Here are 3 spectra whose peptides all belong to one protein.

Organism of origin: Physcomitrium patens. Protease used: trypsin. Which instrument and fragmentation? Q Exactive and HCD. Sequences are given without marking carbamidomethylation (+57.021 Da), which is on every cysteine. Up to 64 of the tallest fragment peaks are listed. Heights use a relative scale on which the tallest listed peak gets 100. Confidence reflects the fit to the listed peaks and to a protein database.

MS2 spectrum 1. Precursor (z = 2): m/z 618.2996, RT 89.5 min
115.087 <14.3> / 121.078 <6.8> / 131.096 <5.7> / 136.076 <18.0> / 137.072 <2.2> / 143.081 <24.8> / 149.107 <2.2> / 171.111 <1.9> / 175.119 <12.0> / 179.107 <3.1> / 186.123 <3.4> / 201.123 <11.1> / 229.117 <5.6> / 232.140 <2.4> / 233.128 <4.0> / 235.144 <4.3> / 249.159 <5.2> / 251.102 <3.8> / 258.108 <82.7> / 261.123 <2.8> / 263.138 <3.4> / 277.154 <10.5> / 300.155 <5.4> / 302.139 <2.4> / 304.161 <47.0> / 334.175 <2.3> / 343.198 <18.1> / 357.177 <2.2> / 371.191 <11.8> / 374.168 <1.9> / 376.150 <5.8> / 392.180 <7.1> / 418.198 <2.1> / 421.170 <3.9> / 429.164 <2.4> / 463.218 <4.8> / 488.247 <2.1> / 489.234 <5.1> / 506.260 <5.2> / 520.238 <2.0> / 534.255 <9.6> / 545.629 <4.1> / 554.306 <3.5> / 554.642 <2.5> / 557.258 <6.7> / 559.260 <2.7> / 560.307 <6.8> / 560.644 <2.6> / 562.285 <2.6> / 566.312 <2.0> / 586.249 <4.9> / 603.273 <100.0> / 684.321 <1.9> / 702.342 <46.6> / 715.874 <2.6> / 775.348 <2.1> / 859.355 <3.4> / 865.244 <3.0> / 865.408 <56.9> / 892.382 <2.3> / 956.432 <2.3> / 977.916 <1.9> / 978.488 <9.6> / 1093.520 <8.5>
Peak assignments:
175.119 y1
304.161 y2
603.273 y5
302.139 y5²⁺
702.342 y6
865.408 y7
978.488 y8
1093.520 y9
143.081 b2
258.108 b3
371.191 b4
534.255 b5
586.249 y5-NH3
115.087 a2
343.198 a4
506.260 a5
201.123 int DL-CO
229.117 int DL
235.144 int YV-CO
249.159 int LY-CO
263.138 int YV
277.154 int LY
300.155 int ADL
392.180 int DLY
429.164 int PSDE
463.218 int ADLY
136.076 immonium Y
Top candidate: AADLYVPSDER
Conf.: near certain

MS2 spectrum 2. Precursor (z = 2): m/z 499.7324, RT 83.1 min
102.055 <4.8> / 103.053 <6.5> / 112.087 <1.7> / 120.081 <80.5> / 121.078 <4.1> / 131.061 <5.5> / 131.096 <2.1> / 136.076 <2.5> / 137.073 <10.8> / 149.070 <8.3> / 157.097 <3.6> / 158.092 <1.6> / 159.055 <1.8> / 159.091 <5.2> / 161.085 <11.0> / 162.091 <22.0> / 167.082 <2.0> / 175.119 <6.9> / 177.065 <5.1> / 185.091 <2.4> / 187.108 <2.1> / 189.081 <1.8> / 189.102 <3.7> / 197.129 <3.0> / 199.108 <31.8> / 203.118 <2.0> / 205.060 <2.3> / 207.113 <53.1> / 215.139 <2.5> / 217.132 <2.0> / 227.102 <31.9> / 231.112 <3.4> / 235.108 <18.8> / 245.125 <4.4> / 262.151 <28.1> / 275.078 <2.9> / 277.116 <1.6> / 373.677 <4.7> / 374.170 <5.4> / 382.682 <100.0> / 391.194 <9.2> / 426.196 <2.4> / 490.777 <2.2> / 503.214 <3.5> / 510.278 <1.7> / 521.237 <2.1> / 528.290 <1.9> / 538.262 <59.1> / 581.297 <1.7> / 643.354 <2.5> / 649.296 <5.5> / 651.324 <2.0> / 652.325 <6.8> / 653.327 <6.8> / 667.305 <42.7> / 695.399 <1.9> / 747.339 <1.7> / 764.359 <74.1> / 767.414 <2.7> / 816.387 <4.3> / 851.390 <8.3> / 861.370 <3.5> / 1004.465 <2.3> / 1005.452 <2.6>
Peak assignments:
175.119 y1
262.151 y2
391.194 y3
538.262 y4
667.305 y5
764.359 y6
382.682 y6²⁺
851.390 y7
426.196 y7²⁺
235.108 b2
158.092 y1-NH3
245.125 y2-NH3
374.170 y3-NH3
521.237 y4-NH3
649.296 y5-H2O
373.677 y6-H2O²⁺
207.113 a2
157.097 int SP-CO
167.082 int SP-H2O
185.091 int SP
199.108 int PE-CO
227.102 int PE
277.116 int EF
503.214 int PEFE
102.055 immonium E
112.087 immonium R-NH3
120.081 immonium F
Top candidate: FSPEFESR
Conf.: near certain

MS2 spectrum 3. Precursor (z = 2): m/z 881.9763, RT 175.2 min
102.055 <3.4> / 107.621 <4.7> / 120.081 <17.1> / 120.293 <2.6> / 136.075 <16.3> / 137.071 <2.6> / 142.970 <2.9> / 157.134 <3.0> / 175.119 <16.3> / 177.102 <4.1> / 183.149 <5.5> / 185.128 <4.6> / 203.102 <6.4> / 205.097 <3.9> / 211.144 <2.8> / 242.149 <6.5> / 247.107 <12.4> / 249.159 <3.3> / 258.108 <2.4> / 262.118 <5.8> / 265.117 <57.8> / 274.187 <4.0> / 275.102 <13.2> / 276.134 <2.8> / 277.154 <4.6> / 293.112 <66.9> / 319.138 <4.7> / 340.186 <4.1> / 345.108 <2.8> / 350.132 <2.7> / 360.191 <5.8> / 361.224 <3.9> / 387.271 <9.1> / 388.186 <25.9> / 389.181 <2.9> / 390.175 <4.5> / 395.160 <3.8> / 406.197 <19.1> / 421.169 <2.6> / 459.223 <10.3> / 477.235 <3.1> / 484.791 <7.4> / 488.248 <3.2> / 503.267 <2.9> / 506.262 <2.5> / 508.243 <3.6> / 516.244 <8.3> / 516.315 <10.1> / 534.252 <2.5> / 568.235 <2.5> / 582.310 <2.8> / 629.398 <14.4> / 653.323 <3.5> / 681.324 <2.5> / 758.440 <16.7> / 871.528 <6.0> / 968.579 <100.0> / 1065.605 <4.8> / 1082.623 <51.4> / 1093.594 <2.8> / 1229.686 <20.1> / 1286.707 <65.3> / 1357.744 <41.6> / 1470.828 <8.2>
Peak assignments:
175.119 y1
274.187 y2
387.271 y3
516.315 y4
629.398 y5
758.440 y6
871.528 y7
968.579 y8
484.791 y8²⁺
1082.623 y9
1229.686 y10
1286.707 y11
1357.744 y12
1470.828 y13
293.112 b2
406.197 b3
477.235 b4
534.252 b5
681.324 b6
275.102 b2-H2O
388.186 b3-H2O
459.223 b4-H2O
516.244 b5-H2O
102.055 a1
265.117 a2
506.262 a5
157.134 int LA-CO
177.102 int GF-CO
183.149 int PI-CO
185.128 int LA
205.097 int GF
211.144 int PI
242.149 int LAG
249.159 int YL-CO
262.118 int FN
276.134 int AGF
277.154 int YL
319.138 int GFN
340.186 int PIE
390.175 int AGFN
582.310 int PIEIE
120.081 immonium F
136.075 immonium Y
Top candidate: EYLAGFNPIEIELVR
Conf.: near certain

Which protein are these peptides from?
Lipoxygenase (LOC112292633, A9U1H4).

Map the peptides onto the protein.
FSPEFESR (297-304), AADLYVPSDER (305-315), EYLAGFNPIEIELVR (431-445).

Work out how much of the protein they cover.
Sequence coverage is 4% (34 of 922 residues).